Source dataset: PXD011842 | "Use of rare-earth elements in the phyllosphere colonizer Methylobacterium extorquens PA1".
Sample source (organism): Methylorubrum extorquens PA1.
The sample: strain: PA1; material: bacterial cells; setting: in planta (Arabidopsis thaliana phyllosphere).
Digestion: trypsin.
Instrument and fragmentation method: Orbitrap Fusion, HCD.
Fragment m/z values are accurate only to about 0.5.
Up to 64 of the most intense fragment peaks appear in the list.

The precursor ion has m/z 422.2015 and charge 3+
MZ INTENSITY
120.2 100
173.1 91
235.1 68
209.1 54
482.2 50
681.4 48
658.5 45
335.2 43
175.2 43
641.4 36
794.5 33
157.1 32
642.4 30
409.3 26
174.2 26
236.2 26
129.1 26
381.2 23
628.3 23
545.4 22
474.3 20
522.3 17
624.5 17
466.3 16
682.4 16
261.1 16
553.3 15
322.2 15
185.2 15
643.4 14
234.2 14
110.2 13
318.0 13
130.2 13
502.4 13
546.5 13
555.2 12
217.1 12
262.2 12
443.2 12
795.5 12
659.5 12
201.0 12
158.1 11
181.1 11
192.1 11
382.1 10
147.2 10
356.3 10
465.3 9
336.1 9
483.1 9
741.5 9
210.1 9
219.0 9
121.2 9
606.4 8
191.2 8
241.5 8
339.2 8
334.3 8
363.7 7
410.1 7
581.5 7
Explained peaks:
  110.2 imm(H)
  120.2 imm(F)
  157.1 y1-H2O
  175.2 y1
  235.1 a2
  334.3 b3
  335.2 y2
  465.3 y3-NH3
  482.2 y3
  483.1 y3 13C
  553.3 y4
  641.4 b6
  681.4 y6
  682.4 y6 13C
  794.5 y7
  795.5 y7 13C
Sequence: DFAHLGAAFC[Carbamidomethyl]R [99%]
PTMs: carbamidomethylation on C10; Chemical formula: C56H81N17O15S; Mass error: +0.6 ppm; Explained intensity: 40%; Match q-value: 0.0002; Measured neutral mass: 1263.583 Da; Stretches of unproven order: D1-A3